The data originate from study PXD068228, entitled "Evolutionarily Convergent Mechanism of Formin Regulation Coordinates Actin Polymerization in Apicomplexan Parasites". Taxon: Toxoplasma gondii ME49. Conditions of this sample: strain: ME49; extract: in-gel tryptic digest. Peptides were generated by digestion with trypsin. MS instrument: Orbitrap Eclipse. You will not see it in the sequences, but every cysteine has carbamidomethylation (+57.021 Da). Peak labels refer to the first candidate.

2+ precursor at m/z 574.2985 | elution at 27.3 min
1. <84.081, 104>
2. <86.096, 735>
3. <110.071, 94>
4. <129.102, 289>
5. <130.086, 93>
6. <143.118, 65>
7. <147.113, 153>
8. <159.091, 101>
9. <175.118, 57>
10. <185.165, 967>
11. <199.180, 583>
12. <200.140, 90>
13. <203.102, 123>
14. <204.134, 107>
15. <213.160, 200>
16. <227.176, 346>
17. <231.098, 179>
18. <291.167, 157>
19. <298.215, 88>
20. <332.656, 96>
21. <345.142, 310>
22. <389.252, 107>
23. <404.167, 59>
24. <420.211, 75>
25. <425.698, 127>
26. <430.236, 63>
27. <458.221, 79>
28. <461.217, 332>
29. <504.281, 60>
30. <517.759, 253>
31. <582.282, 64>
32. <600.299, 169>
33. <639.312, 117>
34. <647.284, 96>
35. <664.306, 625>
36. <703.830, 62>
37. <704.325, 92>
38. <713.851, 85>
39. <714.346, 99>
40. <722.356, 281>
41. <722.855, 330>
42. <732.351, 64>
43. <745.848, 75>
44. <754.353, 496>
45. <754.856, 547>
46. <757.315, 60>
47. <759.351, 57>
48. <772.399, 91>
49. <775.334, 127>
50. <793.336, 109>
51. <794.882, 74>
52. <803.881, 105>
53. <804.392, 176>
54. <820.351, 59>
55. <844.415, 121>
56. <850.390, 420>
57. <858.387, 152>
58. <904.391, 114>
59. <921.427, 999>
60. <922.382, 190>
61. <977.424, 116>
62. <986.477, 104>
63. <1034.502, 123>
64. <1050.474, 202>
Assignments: 147.113 [y(1) +K], 389.252 [y(3) +KN], 504.281 [y(4) +D], 664.306 [y(5) +C], 332.656 [y(5)(2+)], 850.390 [y(6) +W], 425.698 [y(6)(2+)], 921.427 [y(7) +A], 461.217 [y(7)(2+)], 1034.502 [y(8) +L], 517.759 [y(8)(2+)], 227.176 [b(2) +LL], 298.215 [b(3) +A], 759.351 [b(6) +WCD], 129.102 [y(1)-H2O], 130.086 [y(1)-NH3], 647.284 [y(5)-NH3], 904.391 [y(7)-NH3], 199.180 [a(2)], 84.081 [imm K-NH3], 86.096 [imm L/I], 159.091 [imm W]
Possible identities:
1. LLAWCDKNK (confidence 99%)
Mods: only the fixed ones | Theoretical neutral mass: 1146.5856 Da | Cleavages seen: 7 of 8 | Precursor neutral mass: 1146.582 Da